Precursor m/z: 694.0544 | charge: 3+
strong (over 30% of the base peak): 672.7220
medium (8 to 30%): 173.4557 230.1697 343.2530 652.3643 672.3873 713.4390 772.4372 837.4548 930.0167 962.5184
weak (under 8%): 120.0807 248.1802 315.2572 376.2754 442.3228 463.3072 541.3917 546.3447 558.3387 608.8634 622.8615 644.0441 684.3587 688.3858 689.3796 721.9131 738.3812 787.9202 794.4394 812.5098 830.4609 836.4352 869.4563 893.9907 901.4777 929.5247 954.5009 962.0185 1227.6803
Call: [TMT6plex]-LVVGDVFREPEM[Oxidation]SK[TMT6plex]
Probability: 99%
Molecular formula: C87[13C]8H156N20[15N]2O27S; Monoisotopic mass: 2079.1440 Da; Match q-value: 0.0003; Precursor neutral mass: 2079.141 Da; Residues the ladder does not order: G4-D5, F7-R8, P10-M12
Labelled peaks: 672.7220: parent-CH4SO^3, 713.4390: b5, 652.3643: y9-CH4SO^2, 230.1697: whole tag, 772.4372: y5-CH4SO, 837.4548: y13-CH4SO^2, 343.2530: b1, 442.3228: b2, 684.3587: y9^2, 376.2754: y1, 812.5098: b6, 463.3072: y2, 558.3387: b8^2, 541.3917: b3, 546.3447: y3-CH4SO, 120.0807: imm. F, 836.4352: y5, 622.8615: b9^2, 315.2572: a1, 869.4563: y13^2, 688.3858: parent-NH3^3, 901.4777: y6-CH4SO, 1227.6803: b9-NH3

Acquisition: Organism: Arabidopsis thaliana. The sample: material: seedling. Protease for the digest: trypsin. Instrument = Q Exactive; fragmentation = HCD.